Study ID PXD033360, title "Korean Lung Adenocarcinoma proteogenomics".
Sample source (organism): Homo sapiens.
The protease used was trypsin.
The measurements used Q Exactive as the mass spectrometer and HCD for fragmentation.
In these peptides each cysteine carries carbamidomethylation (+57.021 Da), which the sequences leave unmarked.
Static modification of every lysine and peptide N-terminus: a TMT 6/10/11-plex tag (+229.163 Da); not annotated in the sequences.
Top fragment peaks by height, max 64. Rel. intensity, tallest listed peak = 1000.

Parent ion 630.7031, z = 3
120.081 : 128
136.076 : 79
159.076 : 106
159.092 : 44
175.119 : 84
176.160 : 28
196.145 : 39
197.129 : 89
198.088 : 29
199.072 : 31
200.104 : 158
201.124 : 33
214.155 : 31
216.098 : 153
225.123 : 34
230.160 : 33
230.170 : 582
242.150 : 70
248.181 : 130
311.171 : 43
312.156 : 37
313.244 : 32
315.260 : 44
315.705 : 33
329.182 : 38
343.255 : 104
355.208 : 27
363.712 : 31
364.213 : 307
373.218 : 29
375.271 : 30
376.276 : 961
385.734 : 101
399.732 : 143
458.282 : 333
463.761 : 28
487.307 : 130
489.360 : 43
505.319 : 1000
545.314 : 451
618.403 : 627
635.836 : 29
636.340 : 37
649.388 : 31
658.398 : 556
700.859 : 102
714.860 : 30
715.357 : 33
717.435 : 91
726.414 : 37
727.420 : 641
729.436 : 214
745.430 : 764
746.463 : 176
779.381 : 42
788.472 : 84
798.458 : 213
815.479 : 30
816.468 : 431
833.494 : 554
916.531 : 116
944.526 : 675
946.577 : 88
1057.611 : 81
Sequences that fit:
1. IDSLSAQLSQLQ[Deamidated]K - 99%
Formula: C77[13C]8H146N18[15N]2O27
Monoisotopic mass: 1889.0875 Da
Intensity explained: 83%
Backbone bonds with an ion: 12 of 12
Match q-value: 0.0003
Protein: Prelamin-A/C (LMNA, P02545)
Taxon: Homo sapiens
Matched peaks: 376.276: y1, 505.319: y2, 618.403: y3, 746.463: y4, 833.494: y5, 946.577: y6, 343.255: b1, 458.282: b2, 545.314: b3, 658.398: b4, 745.430: b5, 816.468: b6, 944.526: b7, 1057.611: b8, 487.307: y2-H2O, 729.436: y4-NH3, 815.479: y5-H2O, 727.420: b5-H2O, 798.458: b6-H2O, 315.260: a1, 717.435: a5, 788.472: a6, 916.531: a7, 159.076: int SA, 198.088: int SQ-H2O, 200.104: int AQ, 201.124: int SL, 214.155: int QL-CO, 216.098: int SQ, 242.150: int QL, 311.171: int QLS-H2O, 329.182: int QLS, 230.170: intact tag